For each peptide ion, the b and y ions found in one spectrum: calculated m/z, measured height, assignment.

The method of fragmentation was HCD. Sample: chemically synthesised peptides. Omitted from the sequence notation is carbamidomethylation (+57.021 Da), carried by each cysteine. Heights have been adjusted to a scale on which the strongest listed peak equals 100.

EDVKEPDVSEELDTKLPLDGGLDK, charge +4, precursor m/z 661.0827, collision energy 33
814.430(100%) [y8]
147.113(32%) [y1]
927.515(28%) [y9]
604.294(25%) [y6]
489.267(20%) [y5]
757.409(19%) [y14++]
865.446(17%) [y16++]
407.719(17%) [y8++]
262.140(15%) [y2]
821.930(14%) [y15++]
692.888(13%) [y13++]
245.077(13%) [b2]
813.362(11%) [b7]
912.431(8%) [b8]
601.283(8%) [b5]
717.378(7%) [y7]

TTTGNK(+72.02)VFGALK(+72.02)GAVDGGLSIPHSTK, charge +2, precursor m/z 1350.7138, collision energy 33
569.304(100%) [y5]
1338.701(21%) [y14]
996.547(17%) [y10]
1779.960(14%) [y18]
1538.817(12%) [y15]
335.193(10%) [y3]
1651.901(10%) [y16]
675.331(9%) [b6]
1111.574(9%) [y11]
472.251(7%) [y4]
1927.028(7%) [y19]
1210.643(7%) [y12]
682.388(7%) [y6]
769.420(7%) [y7]
774.399(6%) [b7]
147.113(5%) [y1]
1049.526(5%) [b10]

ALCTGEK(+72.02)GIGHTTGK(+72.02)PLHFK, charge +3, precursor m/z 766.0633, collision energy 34
925.992(100%) [y16++]
976.515(94%) [y17++]
641.377(94%) [y5]
147.113(62%) [y1]
1294.690(60%) [y11]
185.128(60%) [b2]
1100.610(58%) [y9]
431.240(58%) [y3]
732.902(56%) [y13++]
999.562(42%) [y8]
832.960(39%) [y14++]
898.515(31%) [y7]
294.181(31%) [y2]
1464.796(27%) [y13]
1237.669(23%) [y10]
704.391(17%) [y12++]
1059.514(14%) [b10]
897.481(12%) [y15++]
647.849(11%) [y11++]
619.338(11%) [y10++]
416.697(10%) [b7++]
544.324(9%) [y4]
321.192(6%) [y5++]

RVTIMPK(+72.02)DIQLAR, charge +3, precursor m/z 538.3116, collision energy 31
715.410(100%) [y6]
601.349(88%) [b5]
506.793(75%) [y8++]
175.119(70%) [y1]
470.309(57%) [b4]
1012.579(52%) [y8]
358.208(41%) [y6++]
487.299(40%) [y4]
1013.545(36%) [b8]
600.383(29%) [y5]
359.240(21%) [y3]
915.526(18%) [y7]
246.156(17%) [y2]
301.178(14%) [b5++]
684.389(12%) [b11++]
357.224(9%) [b3]
449.763(5%) [b7++]
898.518(4%) [b7]
300.695(3%) [y5++]
1254.688(3%) [b10]
179.116(2%) [b3++]
180.124(1%) [y3++]
1126.629(1%) [b9]
458.267(1%) [y7++]

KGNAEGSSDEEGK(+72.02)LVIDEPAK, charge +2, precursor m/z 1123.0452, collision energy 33
315.203(100%) [y3]
672.356(29%) [y6]
444.245(29%) [y4]
846.359(28%) [b9]
559.272(28%) [y5]
147.113(27%) [y1]

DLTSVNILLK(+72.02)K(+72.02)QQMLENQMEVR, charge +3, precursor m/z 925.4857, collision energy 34
175.119(100%) [y1]
403.230(90%) [y3]
229.118(66%) [b2]
1018.499(53%) [y8]
905.415(49%) [y7]
1149.539(45%) [y9]
1277.598(40%) [y10]
274.187(38%) [y2]
776.372(36%) [y6]
1405.656(33%) [y11]
330.166(27%) [b3]
1605.772(24%) [y12]
743.393(18%) [b7]
662.329(14%) [y5]
534.270(11%) [y4]

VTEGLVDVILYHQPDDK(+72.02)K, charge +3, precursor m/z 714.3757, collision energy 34
674.336(100%) [y5]
347.229(73%) [y2]
1102.516(60%) [y8]
939.453(59%) [y7]
201.123(56%) [b2]
1215.600(56%) [y9]
714.380(38%) [y11++]
147.113(34%) [y1]
1328.684(34%) [y10]
821.428(30%) [y13++]
771.894(25%) [y12++]
906.481(25%) [y15++]
1542.780(21%) [y12]
802.394(18%) [y6]
462.256(18%) [y3]
664.846(16%) [y10++]
470.230(13%) [y7++]
608.304(12%) [y9++]
387.187(11%) [b4]
500.271(9%) [b5]
1427.753(8%) [y11]
971.002(7%) [y16++]
1021.526(7%) [y17++]
877.970(5%) [y14++]

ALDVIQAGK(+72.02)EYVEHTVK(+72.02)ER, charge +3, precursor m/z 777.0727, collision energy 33
300.155(100%) [b3]
845.426(48%) [y13++]
970.495(47%) [y7]
399.224(39%) [b4]
809.907(38%) [y12++]
841.453(35%) [y6]
1232.627(32%) [y9]
185.128(30%) [b2]
1361.670(29%) [y10]
1069.564(28%) [y8]
965.997(25%) [y15++]
704.394(23%) [y5]
909.455(18%) [y14++]
504.278(16%) [y3]
175.119(15%) [y1]
603.346(14%) [y4]
1618.807(10%) [y12]
616.817(9%) [y9++]
681.338(9%) [y10++]
1073.045(9%) [y17++]
1689.844(9%) [y13]
781.396(8%) [y11++]
304.162(7%) [y2]
512.308(7%) [b5]
1561.786(3%) [y11]
535.285(3%) [y8++]
421.230(2%) [y6++]
640.366(2%) [b6]
711.404(2%) [b7]
485.751(1%) [y7++]
1817.903(1%) [y14]